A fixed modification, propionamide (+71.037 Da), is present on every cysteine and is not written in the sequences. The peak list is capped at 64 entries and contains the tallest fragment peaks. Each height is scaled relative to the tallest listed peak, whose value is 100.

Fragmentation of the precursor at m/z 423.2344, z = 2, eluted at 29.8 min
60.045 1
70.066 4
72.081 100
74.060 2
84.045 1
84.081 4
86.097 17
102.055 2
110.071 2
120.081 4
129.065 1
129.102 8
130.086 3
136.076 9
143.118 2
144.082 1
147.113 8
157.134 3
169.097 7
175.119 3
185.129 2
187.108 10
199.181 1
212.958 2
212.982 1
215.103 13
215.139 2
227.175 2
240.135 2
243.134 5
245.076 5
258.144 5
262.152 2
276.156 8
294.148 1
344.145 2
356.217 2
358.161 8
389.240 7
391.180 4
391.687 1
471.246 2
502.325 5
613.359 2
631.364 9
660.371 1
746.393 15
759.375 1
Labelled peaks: y1 = 147.113, y2 = 276.156, y3 = 389.240, y4 = 502.325, y5 = 631.364, y6 = 746.393, b2 = 215.103, b3 = 344.145, y1-H2O = 129.102, y1-NH3 = 130.086, y2-H2O = 258.144, y5-H2O = 613.359, a2 = 187.108, int(LL-CO) = 199.181, int(EL-CO) = 215.139, int(LL) = 227.175, int(EL) = 243.134, int(DE) = 245.076, int(ELL) = 356.217, int(DEL) = 358.161, int(DELL) = 471.246, imm(V) = 72.081, imm(E-H2O) = 84.045, imm(K-NH3) = 84.081, imm(L/I) = 86.097, imm(E) = 102.055
Rank 1: VDELLEK
Est. probability: 0.98
Modifications: none
Calculated mass: 844.4542 Da
Error: +0.1 ppm
Explained intensity: 81%
Cleavages seen: 6 of 6
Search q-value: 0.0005
Precursor neutral mass: 844.454 Da
Order not fixed by the main ion series: none

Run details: Species: Bos taurus. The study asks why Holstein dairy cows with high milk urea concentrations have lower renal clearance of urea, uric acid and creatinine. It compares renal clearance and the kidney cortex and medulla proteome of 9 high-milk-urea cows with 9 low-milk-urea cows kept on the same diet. Sample details: strain: German Holstein; material: kidney cortex and medulla; medium: total mixed ration, 15% crude protein. Digestion of the proteins employed trypsin. Tandem mass spectra were obtained on Q Exactive HF.